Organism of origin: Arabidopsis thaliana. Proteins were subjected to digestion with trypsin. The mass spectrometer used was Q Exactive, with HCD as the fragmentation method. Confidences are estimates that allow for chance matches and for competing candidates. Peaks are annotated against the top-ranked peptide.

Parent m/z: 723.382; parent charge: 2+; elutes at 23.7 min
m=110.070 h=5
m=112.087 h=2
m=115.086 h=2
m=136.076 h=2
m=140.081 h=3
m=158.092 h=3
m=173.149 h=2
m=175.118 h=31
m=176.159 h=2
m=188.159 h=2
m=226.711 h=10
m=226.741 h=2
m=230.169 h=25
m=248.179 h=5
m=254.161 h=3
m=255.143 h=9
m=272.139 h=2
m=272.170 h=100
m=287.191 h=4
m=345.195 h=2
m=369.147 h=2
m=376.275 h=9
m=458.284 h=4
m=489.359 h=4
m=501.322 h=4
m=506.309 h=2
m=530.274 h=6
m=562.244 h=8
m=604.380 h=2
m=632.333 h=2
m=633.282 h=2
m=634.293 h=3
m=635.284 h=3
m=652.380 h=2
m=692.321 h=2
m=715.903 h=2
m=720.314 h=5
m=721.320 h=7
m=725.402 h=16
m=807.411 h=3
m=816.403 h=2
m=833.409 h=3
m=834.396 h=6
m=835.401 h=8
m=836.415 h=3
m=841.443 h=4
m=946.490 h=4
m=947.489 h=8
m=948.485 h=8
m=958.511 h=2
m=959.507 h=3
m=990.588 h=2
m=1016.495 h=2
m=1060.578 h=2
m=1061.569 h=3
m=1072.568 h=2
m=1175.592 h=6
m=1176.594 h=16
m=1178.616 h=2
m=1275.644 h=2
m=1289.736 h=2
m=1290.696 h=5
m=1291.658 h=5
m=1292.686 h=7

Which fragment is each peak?
y2 = 272.170, y1 = 175.118, cleaved tag = 230.169, y2-17 = 255.143, b3 = 562.244, b5 = 720.314, b1 = 287.191, b7 = 946.490, y2-18 = 254.161, b6 = 833.409, y1-17 = 158.092, imm(R-17) = 112.087, b4 = 633.282, a5 = 692.321

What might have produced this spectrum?
(+229.16)-GC(+57.02)DASLLIDPR - 99%